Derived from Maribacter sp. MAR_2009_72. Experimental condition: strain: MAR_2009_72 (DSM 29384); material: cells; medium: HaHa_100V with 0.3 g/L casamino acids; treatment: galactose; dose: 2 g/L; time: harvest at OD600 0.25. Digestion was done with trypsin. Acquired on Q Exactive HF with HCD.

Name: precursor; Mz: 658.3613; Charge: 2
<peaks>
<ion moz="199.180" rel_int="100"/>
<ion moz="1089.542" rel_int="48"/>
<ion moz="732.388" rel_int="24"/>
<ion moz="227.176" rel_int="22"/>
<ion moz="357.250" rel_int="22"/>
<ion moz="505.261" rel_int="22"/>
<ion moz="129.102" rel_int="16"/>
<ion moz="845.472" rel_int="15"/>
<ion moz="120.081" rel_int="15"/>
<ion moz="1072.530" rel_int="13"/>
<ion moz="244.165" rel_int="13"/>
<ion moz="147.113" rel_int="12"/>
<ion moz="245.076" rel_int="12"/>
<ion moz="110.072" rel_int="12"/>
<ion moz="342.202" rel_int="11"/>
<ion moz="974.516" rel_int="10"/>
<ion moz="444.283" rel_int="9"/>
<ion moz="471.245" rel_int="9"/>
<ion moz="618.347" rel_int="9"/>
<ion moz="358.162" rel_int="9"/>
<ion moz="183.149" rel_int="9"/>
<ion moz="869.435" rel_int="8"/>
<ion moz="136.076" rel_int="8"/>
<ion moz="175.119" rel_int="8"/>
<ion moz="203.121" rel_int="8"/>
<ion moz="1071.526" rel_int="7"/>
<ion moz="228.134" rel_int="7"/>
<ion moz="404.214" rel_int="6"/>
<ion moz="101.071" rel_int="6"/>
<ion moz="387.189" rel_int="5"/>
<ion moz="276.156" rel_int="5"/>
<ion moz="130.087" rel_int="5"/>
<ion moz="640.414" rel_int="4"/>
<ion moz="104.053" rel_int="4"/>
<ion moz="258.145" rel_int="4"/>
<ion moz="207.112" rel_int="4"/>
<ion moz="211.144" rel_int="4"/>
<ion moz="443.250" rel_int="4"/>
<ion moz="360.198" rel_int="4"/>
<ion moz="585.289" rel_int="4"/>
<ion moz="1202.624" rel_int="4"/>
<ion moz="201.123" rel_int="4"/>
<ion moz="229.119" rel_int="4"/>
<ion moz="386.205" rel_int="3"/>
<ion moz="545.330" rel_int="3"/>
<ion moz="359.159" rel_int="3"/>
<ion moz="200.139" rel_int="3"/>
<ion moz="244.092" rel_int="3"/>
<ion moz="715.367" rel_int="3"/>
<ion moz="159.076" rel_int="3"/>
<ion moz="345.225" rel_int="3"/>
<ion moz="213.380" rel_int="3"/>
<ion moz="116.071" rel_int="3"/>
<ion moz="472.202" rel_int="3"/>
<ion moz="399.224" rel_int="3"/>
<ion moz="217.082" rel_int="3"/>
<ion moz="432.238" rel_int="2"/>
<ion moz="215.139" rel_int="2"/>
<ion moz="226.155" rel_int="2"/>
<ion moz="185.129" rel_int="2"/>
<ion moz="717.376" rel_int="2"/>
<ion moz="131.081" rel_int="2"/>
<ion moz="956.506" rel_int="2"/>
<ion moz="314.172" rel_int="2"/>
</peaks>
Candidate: LIDEINLTQEK (very high, 99%)
Error: +3.8 ppm; Intensity explained: 68%; Measured neutral mass: 1314.708 Da
Annotated peaks:
ion	m/z
y1+	147.11
y2+	276.16
y3+	404.21
y4+	505.26
y5+	618.35
y6+	732.39
y7+	845.47
y8+	974.52
y9+	1089.54
y10+	1202.62
b2+	227.18
b3+	342.20
b4+	471.25
y1-H2O+	129.10
y1-NH3+	130.09
y2-H2O+	258.15
y3-H2O+	386.21
y3-NH3+	387.19
y6-NH3+	715.37
y8-H2O+	956.51
y9-H2O+	1071.53
a2+	199.18
a4+	443.25
internal IN-CO	200.14
internal ID-CO	201.12
internal LT	215.14
internal DE-CO	217.08
internal IN	228.13
internal ID	229.12
internal DE	245.08
internal IDE	358.16
internal DEIN	472.20
imm(Q)	101.07